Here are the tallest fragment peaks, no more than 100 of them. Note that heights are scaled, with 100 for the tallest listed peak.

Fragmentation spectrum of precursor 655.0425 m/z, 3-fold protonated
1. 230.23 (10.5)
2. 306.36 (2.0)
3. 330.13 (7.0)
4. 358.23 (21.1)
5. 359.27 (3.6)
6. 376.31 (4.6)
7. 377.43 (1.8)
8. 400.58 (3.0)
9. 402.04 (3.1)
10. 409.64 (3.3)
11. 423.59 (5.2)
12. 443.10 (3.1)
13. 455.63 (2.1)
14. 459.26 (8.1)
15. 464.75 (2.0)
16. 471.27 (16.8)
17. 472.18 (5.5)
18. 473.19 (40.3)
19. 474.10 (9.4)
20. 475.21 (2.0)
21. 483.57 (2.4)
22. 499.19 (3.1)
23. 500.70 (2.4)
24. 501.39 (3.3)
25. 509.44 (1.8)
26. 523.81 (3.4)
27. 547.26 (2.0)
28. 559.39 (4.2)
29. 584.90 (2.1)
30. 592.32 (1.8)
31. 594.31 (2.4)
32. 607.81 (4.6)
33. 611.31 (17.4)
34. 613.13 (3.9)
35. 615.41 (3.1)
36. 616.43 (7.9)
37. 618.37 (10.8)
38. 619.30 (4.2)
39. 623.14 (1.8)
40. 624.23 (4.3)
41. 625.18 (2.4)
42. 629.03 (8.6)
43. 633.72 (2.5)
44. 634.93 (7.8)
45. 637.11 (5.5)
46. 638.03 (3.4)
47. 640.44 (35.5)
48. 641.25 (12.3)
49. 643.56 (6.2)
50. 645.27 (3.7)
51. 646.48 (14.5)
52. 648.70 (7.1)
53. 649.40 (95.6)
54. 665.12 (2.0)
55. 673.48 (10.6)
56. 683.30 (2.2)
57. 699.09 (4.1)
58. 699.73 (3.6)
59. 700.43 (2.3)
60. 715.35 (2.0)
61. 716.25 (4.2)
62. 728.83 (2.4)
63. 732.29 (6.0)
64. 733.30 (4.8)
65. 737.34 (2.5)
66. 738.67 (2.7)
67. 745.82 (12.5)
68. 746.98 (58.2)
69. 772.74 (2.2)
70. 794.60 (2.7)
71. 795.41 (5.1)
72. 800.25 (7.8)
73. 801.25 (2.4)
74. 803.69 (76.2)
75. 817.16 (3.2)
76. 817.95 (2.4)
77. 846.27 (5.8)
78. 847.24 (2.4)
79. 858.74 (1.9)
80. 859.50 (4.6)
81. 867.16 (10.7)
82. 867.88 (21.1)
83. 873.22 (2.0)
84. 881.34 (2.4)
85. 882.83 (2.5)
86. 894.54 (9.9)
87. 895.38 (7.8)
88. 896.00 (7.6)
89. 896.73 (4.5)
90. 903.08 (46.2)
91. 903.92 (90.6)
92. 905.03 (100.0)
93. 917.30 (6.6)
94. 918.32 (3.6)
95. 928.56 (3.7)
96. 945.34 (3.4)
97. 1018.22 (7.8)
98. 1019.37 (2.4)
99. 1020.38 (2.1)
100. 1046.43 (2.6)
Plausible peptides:
1. [TMT6plex]-QIFNNATQTSRPK[TMT6plex] (99%)
Molecular formula: C80[13C]8H145N23[15N]2O25
Error: +0.2 ppm
Explained intensity: 39%
Bonds covered: 7 of 12
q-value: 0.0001
Source protein: NACHT and WD repeat domain-containing protein 2 (Nwd2, Q6P5U7)
Position in protein: 1664-1676
Precursor neutral mass: 1962.106 Da
Assignments: a1 = 330.13; b1 or y1-H2O = 358.23; y1 = 376.31; b6++ = 459.26; b2 = 471.27; b2 M+1 = 472.18; y2 or y6++ = 473.19; y3-H2O = 611.31; b3 = 618.37; b3 M+1 = 619.30; p-H2O+++ = 649.40; y10++ = 673.48; b4 = 732.29; b11++ = 745.82; y11++ = 746.98; y12++ = 803.69

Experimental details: The sample was obtained from Mus musculus. Enzymatic digestion was performed using trypsin. Which fragmentation method? CID. MS2 resolution: low (0.5 m/z tolerance).